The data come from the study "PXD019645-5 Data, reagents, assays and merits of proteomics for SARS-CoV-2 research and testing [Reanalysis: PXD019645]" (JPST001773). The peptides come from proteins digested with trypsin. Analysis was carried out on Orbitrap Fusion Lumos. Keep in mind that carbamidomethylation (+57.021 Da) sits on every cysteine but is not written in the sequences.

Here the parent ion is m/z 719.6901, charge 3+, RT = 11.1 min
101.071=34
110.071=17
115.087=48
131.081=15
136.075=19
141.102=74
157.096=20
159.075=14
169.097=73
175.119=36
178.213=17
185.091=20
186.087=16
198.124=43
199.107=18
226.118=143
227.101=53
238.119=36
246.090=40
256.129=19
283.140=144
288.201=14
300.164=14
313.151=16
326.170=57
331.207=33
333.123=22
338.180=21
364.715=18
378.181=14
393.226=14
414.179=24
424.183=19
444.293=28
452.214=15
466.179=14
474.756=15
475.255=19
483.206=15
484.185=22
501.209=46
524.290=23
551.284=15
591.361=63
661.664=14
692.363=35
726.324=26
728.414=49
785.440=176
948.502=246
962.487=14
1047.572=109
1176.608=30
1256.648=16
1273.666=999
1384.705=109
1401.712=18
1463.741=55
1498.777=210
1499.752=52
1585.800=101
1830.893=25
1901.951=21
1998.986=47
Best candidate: ASPANMSPQPEVYGHFLGVR
How sure: near certain, 99%
Formula: C96H145N27O28S
Calculated monoisotopic mass: 2156.0473 Da
Error: +0.5 ppm
Share of listed intensity explained: 91%
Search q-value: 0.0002
Precursor neutral mass: 2156.048 Da
Residues the ladder does not order: A1-S2, N5-M6, G18-V19
Annotated peaks: imm. Q 101.071 | imm. H 110.071 | a2 131.081 | imm. Y 136.075 | internal PA-CO 141.102 | internal GV 157.096 | b2 159.075 | internal PA 169.097 | y1 175.119 | internal SP 185.091 | internal AN 186.087 | internal PQ-CO 198.124 | internal PE-CO 199.107 | internal PQ 226.118 | internal PE 227.101 | b3-H2O 238.119 | internal NM 246.090 | b3 256.129 | internal PAN 283.140 | internal SPQ 313.151 | internal PEV 326.170 | y3 331.207 | internal NMS 333.123 | y6^2 364.715 | y7^2 393.226 | internal PANM 414.179 | b5-NH3 424.183 | y4 444.293 | internal PQPE 452.214 | y8^2 474.756 | internal PANMS 501.209 | y9^2 524.290 | internal PQPEV 551.284 | y5 591.361 | y12-H2O^2 692.363 | y6 728.414 | y7 785.440 | y8 948.502 | y9 1047.572 | y10 1176.608 | y11-NH3 1256.648 | y11 1273.666 | y12-NH3 1384.705 | y12 1401.712 | y13 1498.777 | y14 1585.800 | y16 1830.893 | y17 1901.951 | y18 1998.986